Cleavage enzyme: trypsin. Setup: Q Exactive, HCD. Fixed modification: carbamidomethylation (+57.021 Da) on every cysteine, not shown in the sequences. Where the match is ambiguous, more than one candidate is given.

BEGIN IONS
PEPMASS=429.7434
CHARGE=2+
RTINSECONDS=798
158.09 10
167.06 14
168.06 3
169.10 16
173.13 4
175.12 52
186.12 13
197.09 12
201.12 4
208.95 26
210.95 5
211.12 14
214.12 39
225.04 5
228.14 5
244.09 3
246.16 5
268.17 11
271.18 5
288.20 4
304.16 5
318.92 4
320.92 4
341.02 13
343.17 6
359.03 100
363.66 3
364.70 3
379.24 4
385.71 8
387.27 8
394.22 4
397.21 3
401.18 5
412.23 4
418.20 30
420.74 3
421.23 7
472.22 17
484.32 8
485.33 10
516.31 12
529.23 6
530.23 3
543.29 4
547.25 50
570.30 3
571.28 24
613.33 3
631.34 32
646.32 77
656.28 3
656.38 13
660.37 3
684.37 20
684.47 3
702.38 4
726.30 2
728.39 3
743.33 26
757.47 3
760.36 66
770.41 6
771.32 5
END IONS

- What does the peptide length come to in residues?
  Its length is 7 residues.

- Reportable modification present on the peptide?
  Negative.

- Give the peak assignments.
  y(1) +R: 175.12
y(2) +L: 288.20
y(3) +V: 387.27
y(4) +E: 516.31
y(5) +D: 631.34
y(6)^2 +R: 394.22
b(2) +AR: 228.14
b(3) +D: 343.17
b(4) +E: 472.22
b(5) +V: 571.28
b(6) +L: 684.37
y(1)-NH3: 158.09
y(2)-NH3: 271.18
y(5)-H2O: 613.33
y(6)-NH3: 770.41
y(6)-NH3^2: 385.71
b(2)-NH3: 211.12
a(5): 543.29
precursor-H2O^2: 420.74
precursor-NH3^2: 421.23
internal RDE: 401.18

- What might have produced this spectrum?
  ARDEVLR - 99%
Probably mixed in: VNVENER, charge 2, m/z 430.22; its peaks: b(2) 214.12, y(2) 304.16, y(3) 418.20, y(4) 547.25, y(5) 646.32, y(6) 760.36